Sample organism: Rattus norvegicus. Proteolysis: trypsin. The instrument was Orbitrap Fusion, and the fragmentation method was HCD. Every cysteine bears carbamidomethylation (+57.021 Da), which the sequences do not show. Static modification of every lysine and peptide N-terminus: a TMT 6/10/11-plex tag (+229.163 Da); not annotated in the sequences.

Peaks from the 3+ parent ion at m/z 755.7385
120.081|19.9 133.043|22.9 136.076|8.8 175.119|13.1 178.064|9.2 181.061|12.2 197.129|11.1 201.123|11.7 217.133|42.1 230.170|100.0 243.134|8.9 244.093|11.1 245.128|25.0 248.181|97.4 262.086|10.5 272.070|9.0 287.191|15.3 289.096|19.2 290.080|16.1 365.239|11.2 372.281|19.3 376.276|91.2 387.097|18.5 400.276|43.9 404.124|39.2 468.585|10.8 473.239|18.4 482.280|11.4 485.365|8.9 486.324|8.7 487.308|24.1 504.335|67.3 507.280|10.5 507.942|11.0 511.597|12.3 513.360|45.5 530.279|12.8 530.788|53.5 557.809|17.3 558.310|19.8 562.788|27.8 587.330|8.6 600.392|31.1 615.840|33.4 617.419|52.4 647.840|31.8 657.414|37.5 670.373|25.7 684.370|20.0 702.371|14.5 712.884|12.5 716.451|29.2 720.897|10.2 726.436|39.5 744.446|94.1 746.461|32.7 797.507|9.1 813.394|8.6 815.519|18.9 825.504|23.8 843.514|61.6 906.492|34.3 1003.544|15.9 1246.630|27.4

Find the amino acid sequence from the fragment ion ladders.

The precursor at m/z 755.7385 with charge 3+ has a neutral mass of 2264.194 Da.

y ions, from the C-terminus, starting at water plus a proton (19.018):
y1 376.276: +357.258 = K(+229.16)
y2 504.335: +128.059 = Q
y3 617.419: +113.084 = L/I
y4 746.461: +129.042 = E
y5 906.492: +160.031 = C(+57.02)
Difference between MH+ and the last y ion: 1358.71 = a gap of unknown composition

Take a proton (1.007) as the start and read the b series from the N-terminus:
b1 287.191: +286.184 = G with the terminal +229.16
b2 400.276: +113.085 = L/I
b3 513.360: +113.084 = L/I
b4 600.392: +87.032 = S
b5 657.414: +57.022 = G
b6 744.446: +87.032 = S
b7 843.514: +99.068 = V
b8 1003.544: +160.030 = C(+57.02)
b10 1246.630: +243.086 = a mass that would fit D + Q, or E + N, or G + W

From b 1246.630, y 906.492 and the neutral mass: 113.09 = L/I

Putting the steps together: GLLSGSVC<gap 243.086>LCELQK. This is not a full sequence. Mass does not tell L from I, so L stands for either.

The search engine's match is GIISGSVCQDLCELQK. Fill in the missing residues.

The gap of 243.086 is QD, calculated 243.086.
The peptide's calculated mass is 2264.191 Da.

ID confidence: 99%
Annotation:
376.276  y1
504.335  y2
617.419  y3
746.461  y4
906.492  y5
287.191  b1
400.276  b2
513.360  b3
600.392  b4
657.414  b5
744.446  b6
843.514  b7
1003.544  b8
1246.630  b10
486.324  y2-H2O
487.308  y2-NH3
726.436  b6-H2O
825.504  b7-H2O
372.281  a2
485.365  a3
716.451  a6
815.519  a7
201.123  internal IS
243.134  internal EL
244.093  internal QD
262.086  internal CE-CO
272.070  internal CE-H2O
289.096  internal CQ
290.080  internal CE
404.124  internal CQD
133.043  C(cam) immonium
230.170  cleaved tag